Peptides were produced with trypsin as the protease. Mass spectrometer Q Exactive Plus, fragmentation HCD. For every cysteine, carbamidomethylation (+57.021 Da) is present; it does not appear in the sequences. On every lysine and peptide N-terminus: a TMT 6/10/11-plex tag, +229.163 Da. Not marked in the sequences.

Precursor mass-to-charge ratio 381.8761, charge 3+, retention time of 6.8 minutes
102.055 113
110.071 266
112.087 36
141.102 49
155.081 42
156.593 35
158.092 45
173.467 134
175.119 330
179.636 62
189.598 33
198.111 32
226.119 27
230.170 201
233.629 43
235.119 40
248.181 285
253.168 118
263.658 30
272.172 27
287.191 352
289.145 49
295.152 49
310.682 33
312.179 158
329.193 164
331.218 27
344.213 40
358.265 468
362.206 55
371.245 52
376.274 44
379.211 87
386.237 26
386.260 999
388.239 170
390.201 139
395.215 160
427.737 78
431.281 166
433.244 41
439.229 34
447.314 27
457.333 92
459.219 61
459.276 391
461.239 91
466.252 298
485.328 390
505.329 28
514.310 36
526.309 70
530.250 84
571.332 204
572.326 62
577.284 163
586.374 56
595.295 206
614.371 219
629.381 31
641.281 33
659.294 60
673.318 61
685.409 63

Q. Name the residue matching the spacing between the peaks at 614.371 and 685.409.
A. It works out to 71.038, which fits alanine (A) (residue mass 71.037).

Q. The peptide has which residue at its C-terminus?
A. Arginine, symbol R.

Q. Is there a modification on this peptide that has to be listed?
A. Yes, the following: oxidation on M6.

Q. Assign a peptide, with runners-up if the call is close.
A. GVVEAM(ox)HR
Chance of being right: 99%

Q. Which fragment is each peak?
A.
386.26  b2
358.27  a2
485.33  b3
287.19  b1
175.12  y1
466.25  y4-CH4SO
110.07  immonium H
614.37  b4
595.30  y5-CH4SO
230.17  intact tag
395.22  y3-CH4SO
312.18  y2
102.06  immonium E
457.33  a3
530.25  y4
685.41  b5
659.29  y5
586.37  a4
295.15  y2-NH3
158.09  y1-NH3
112.09  immonium R-NH3
156.59  y2 2+
641.28  y5-H2O